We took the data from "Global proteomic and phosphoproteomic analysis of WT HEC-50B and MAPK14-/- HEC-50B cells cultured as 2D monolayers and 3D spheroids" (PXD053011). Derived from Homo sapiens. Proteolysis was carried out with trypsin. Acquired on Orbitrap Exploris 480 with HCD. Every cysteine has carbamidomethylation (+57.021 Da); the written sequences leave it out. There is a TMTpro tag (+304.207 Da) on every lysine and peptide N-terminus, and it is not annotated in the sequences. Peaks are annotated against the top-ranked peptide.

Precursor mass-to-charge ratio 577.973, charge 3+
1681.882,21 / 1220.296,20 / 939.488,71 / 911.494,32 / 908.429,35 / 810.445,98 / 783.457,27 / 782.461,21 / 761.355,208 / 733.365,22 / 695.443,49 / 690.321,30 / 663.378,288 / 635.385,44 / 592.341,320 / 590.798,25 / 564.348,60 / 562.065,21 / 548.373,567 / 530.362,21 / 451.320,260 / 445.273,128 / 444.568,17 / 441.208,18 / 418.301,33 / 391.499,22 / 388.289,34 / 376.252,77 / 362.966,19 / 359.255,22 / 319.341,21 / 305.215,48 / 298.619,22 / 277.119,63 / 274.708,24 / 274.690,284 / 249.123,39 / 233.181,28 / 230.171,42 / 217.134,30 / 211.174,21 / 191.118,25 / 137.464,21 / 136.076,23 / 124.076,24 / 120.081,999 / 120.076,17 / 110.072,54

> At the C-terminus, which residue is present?
K, that is, lysine.

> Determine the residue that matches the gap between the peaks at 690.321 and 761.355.
That is a gap of 71.034, so it matches alanine (A) (residue mass 71.037).

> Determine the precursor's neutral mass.
It is 1730.897 Da, since (m/z − 1.00728) × 3 gives that value.

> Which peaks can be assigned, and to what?
451.320,y1 +K
548.373,y2 +P
274.690,y2 2+
695.443,y3 +F
376.252,b1 +A
690.321,b3 +S(ph)F
761.355,b4 +A
908.429,b5 +F
530.362,y2-H2O
445.273,b2-H3PO4
592.341,b3-H3PO4
663.378,b4-H3PO4
810.445,b5-H3PO4
939.488,b6-H3PO4
733.365,a4
249.123,internal-FE-CO
277.119,internal-FE
120.081,F immonium
305.215,whole tag

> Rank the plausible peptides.
AS(ph)FAFEFPK
Confidence: 0.99
Other possibilities: none in contention

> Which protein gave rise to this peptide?
Inactive tyrosine-protein kinase PRAG1 (PRAG1, Q86YV5), residues 695 to 703.

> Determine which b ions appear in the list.
b1, b3, b4 and b5.